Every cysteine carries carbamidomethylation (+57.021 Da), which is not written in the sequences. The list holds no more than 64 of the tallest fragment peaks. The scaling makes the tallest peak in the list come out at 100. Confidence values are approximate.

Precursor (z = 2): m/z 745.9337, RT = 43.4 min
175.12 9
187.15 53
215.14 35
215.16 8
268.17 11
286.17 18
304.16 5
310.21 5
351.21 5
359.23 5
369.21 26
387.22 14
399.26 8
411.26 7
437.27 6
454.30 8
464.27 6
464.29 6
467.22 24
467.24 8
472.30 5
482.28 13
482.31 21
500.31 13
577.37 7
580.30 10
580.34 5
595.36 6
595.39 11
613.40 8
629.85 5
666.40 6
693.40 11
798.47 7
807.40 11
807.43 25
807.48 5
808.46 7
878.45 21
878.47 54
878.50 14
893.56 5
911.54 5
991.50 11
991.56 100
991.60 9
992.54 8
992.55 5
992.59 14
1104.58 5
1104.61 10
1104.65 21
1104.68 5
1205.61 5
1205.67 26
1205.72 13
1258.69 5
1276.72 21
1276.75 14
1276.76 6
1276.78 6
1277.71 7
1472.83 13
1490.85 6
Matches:
  TLATILANLLYER - secure, 99%
Modified residues: none | Elemental formula: C68H115N17O20 | Bonds covered: 11 of 12 | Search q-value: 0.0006 | Protein match: Proteasome subunit beta type-3 (X801_06465, A0A1S8WTH7) | Species: Opisthorchis viverrini | Observed mass: 1489.853 Da
Assigned peaks: 175.12 is y1, 187.15 is a2, 215.14 is b2, 268.17 is b3-H2O, 286.17 is b3, 304.16 is y2, 359.23 is a4, 369.21 is b4-H2O, 387.22 is b4, 399.26 is int. LATI, 467.22 is y3, 482.31 is b5-H2O, 500.31 is b5, 580.30 is y4, 595.39 is b6-H2O, 613.40 is b6, 629.85 is y11-H2O++, 666.40 is b7-H2O, 693.40 is y5, 798.47 is b8, 807.43 is y6, 878.47 is y7, 893.56 is b9-H2O, 911.54 is b9, 991.56 is y8, 992.55 is y8 isotope, 1104.65 is y9, 1205.67 is y10, 1258.69 is y11-H2O, 1276.72 is y11, 1490.85 is parent

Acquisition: Taxon: Opisthorchis viverrini. Sample details: material: 120k extracellular vesicles from adult worm excretory/secretory products; medium: RPMI 1640 with 1% glucose; extract: intravesicular cargo proteins (sonication release); fraction: gel slice 4. Digestion protease: trypsin. The spectra were recorded on TripleTOF 6600.